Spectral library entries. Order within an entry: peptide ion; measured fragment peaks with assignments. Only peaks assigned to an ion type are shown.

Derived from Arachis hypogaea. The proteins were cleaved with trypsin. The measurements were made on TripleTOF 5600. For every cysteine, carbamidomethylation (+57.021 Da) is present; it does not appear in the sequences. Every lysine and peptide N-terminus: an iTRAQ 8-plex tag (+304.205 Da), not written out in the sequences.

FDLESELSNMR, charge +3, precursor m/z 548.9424
	102.054 7 = immonium E
	112.087 3 = immonium R-NH3
	158.092 7 = y1-NH3
	175.118 18 = y1
	189.086 7 = internal ES-CO
	199.071 6 = internal ES-H2O
	201.122 9 = internal LS
	215.139 4 = internal LE-CO
	217.081 14 = internal ES
	243.132 4 = internal LE
	289.134 9 = y2-NH3
	305.213 7 = intact tag
	306.164 4 = y2
	420.204 5 = y3
	424.286 5 = a1
	452.273 22 = b1
	490.210 5 = y4-NH3
	507.233 50 = y4
	567.305 100 = b2
	602.311 4 = y5-H2O
	620.319 38 = y5
	652.407 4 = a3
	680.401 16 = b3
	731.342 4 = y6-H2O
	749.367 11 = y6
	809.435 9 = b4
	818.392 3 = y7-H2O
	836.380 27 = y7
	896.476 3 = b5
	1025.528 3 = b6
P(correct): 0.99

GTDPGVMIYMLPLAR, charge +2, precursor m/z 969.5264
	136.075 1 = immonium Y
	175.116 3 = y1
	362.235 3 = b1
	408.196 1 = internal MIY
	445.272 1 = b2-H2O
	456.291 3 = y4
	463.290 2 = b2
	560.288 1 = b3-H2O
	569.371 2 = y5
	578.306 27 = b3
	700.427 2 = y6
	831.456 2 = b6
	863.486 2 = y7
	962.487 2 = b7
	1075.597 1 = b8
	1107.609 2 = y9
	1360.755 32 = y12
	1369.687 1 = b10
	1475.768 2 = y13
	1482.766 1 = b11
	1938.045 100 = precursor
P(correct): 0.99

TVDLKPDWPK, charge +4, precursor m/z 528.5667
	159.091 72 = immonium W
	305.209 34 = intact tag
	406.255 20 = b1
	451.318 63 = y1
	505.331 8 = b2
	548.369 100 = y2
	583.367 42 = b5^2
	620.352 75 = b3
	733.437 13 = b4
	734.458 11 = y3
	946.535 12 = y5
	1147.729 6 = b5-H2O
	1377.810 25 = b7
P(correct): 0.99

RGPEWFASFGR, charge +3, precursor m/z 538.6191
	112.086 9 = immonium R-NH3
	127.085 5 = internal GP-CO
	155.081 5 = internal GP
	158.092 20 = y1-NH3
	159.091 63 = immonium W
	175.119 24 = y1
	191.118 4 = internal FA-CO
	199.107 5 = internal PE-CO
	207.111 14 = internal SF-CO
	215.115 17 = y2-NH3
	219.114 5 = internal FA
	227.102 7 = internal PE
	232.138 6 = y2
	235.106 5 = internal SF
	284.123 4 = internal GPE
	362.179 10 = y3-NH3
	379.208 7 = y3
	461.310 5 = b1
	465.758 6 = b5^2
	466.245 27 = y4
	501.307 33 = b2-NH3
	618.327 4 = b8^2
	684.345 32 = y6
	727.402 29 = b4-NH3
	744.431 24 = b4
	870.432 19 = y7
	902.508 17 = a5
	930.497 6 = b5
	1049.576 12 = a6
	1077.568 4 = b6
	1148.605 13 = b7
	1153.550 7 = y10
	1613.840 100 = precursor
P(correct): 0.99

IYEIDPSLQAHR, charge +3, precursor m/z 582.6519
	110.070 29 = immonium H
	136.075 56 = immonium Y
	157.096 8 = internal PS-CO
	158.091 8 = y1-NH3
	167.083 8 = internal PS-H2O
	175.118 33 = y1
	185.093 9 = internal PS
	293.111 12 = internal YE
	312.180 13 = y2
	383.215 19 = y3
	390.300 16 = a1
	418.292 74 = b1
	511.278 16 = y4
	553.368 10 = a2
	624.354 23 = y5
	682.402 8 = a3
	710.399 64 = b3
	808.440 100 = y7
	923.465 8 = y8
	938.510 17 = b5
P(correct): 0.99